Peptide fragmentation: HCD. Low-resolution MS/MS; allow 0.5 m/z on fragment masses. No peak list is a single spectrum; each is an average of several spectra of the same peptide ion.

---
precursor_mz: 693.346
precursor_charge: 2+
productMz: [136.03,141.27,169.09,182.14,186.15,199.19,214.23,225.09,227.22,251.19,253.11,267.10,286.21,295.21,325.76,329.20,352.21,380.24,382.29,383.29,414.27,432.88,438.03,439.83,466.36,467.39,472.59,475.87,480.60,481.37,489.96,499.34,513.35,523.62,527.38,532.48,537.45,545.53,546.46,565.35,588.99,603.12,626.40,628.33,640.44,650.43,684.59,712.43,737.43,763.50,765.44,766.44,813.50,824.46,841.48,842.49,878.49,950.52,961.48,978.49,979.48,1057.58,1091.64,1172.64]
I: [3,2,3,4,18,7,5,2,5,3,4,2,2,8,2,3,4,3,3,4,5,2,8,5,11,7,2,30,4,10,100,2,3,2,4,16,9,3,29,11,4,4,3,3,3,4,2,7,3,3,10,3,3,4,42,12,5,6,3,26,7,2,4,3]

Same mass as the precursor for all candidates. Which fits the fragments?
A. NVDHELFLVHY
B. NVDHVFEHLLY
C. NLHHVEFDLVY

B

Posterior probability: 0.99
Explained peaks: 182.14 (y1) | 186.15 (a2) | 214.23 (b2) | 295.21 (y2) | 329.20 (b3) | 466.36 (b4) | 489.96 (b8(2+)) | 527.38 (y4-H2O) | 537.45 (b9-H2O(2+) or a5) | 545.53 (y4) | 546.46 (b9(2+)) | 565.35 (b5) | 712.43 (b6) | 813.50 (a7) | 824.46 (b7-NH3) | 841.48 (b7) | 842.49 (b7+i) | 950.52 (a8) | 961.48 (b8-NH3) | 978.49 (b8) | 979.48 (b8+i) | 1057.58 (y8) | 1091.64 (b9) | 1172.64 (y9)